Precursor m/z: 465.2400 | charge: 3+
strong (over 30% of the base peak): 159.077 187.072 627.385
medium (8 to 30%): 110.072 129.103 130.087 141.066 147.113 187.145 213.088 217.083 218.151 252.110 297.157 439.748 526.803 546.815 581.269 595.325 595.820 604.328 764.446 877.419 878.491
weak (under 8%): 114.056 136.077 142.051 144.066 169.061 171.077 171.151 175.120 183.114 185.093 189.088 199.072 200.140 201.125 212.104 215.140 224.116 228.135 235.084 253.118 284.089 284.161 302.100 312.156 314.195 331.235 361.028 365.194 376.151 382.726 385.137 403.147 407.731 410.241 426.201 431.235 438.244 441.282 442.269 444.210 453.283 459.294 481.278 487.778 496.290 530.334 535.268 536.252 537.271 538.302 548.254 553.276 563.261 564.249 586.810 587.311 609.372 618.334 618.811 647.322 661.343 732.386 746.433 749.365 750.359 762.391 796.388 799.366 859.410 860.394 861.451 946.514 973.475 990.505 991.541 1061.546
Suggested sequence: DADTINHPAQLAK - high
Elemental formula: C59H96N18O21 | Monoisotopic mass: 1392.6997 Da | Explained intensity: 71% | Order not shown by the fragments: D1-A2
Peak identities: a2 159.077, y6 627.385, b2 187.072, y11++ 604.328, y1-H2O 129.103, y8 878.491, y1 147.113, internal-PAQ 297.157, y8++ 439.748, internal-NH 252.110, Imm-H 110.072, y2 218.151, y10++ 546.815, y7 764.446, internal-TI-CO 187.145, y1-NH3 130.087, internal-DT 217.083, y11-NH3++ 595.820, y11-H2O++ 595.325, y9++ 496.290, internal-PAQL 410.241, y7++ 382.726, y5 530.334, internal-PAQLA 481.278, y6++ 314.195, y3 331.235, internal-DT-CO 189.088, b3 302.100, y8-NH3++ 431.235, internal-NH-CO 224.116, internal-INH 365.194, y4 459.294, y9-NH3++ 487.778, internal-IN 228.135, y2-H2O 200.140, internal-TI 215.140, b2-H2O 169.061, internal-DT-H2O 199.072, y2-NH3 201.125, y4-NH3 442.269, b4 403.147, b4-H2O 385.137, internal-DTIN 444.210, y10-NH3++ 538.302, b3-H2O 284.089, y4-H2O 441.282

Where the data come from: Biological source: Homo sapiens. Acquired with HCD fragmentation.